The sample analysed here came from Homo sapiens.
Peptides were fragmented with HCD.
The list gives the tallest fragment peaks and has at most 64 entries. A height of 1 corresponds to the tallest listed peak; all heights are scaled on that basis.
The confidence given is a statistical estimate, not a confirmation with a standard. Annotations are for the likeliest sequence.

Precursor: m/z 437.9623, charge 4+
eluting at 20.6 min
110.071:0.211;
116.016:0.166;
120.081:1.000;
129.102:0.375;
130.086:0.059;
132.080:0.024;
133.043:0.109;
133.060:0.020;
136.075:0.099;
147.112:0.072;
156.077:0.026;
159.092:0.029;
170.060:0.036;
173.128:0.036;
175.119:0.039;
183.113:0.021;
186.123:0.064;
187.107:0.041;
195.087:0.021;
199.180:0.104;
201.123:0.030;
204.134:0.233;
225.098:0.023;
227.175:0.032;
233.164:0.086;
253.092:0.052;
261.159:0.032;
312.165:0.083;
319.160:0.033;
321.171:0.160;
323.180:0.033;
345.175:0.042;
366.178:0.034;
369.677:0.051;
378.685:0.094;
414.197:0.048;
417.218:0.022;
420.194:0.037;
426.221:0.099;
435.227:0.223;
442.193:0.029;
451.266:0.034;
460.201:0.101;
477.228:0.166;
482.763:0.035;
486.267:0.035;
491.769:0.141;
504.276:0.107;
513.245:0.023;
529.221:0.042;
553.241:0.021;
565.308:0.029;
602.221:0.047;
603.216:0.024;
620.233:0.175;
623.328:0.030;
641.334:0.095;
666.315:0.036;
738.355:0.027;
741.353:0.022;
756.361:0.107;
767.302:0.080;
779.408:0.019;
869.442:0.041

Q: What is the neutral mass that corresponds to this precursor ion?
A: 1747.820 Da = 4 × (m/z − 1.00728).

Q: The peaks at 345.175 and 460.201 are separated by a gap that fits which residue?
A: The gap comes to 115.026. The residue that fits is aspartate (D), residue mass 115.027.

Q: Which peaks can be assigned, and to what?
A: y1 +K (147.112) | y2 +G (204.134) | y3 +D (319.160) | y5 +GK (504.276) | y6 +H (641.334) | y6²⁺ (321.171) | y7 +D (756.361) | y7²⁺ (378.685) | y8 +L (869.442) | y8²⁺ (435.227) | y9²⁺ +I (491.769) | y10²⁺ +F (565.308) | b3 +KSE (345.175) | b4 +D (460.201) | b5 +C(+57.02) (620.233) | b6 +F (767.302) | y1-H2O (129.102) | y1-NH3 (130.086) | y2-H2O (186.123) | y2-NH3 (187.107) | y5-H2O (486.267) | y6-H2O (623.328) | y6-H2O²⁺ (312.165) | y7-H2O (738.355) | y7-H2O²⁺ (369.677) | y8-H2O²⁺ (426.221) | y9-H2O²⁺ (482.763) | b4-H2O (442.193) | b5-H2O (602.221) | internal-HG (195.087) | internal-IL-CO (199.180) | internal-DH-CO (225.098) | internal-IL (227.175) | internal-FI-CO (233.164) | internal-DH (253.092) | internal-FI (261.159) | internal-HGK (323.180) | internal-LDH (366.178) | immonium H (110.071) | immonium F (120.081) | immonium C(cam) (133.043)

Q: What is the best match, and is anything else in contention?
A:
* KSEDC(+57.02)FILDHGKDGK - 99%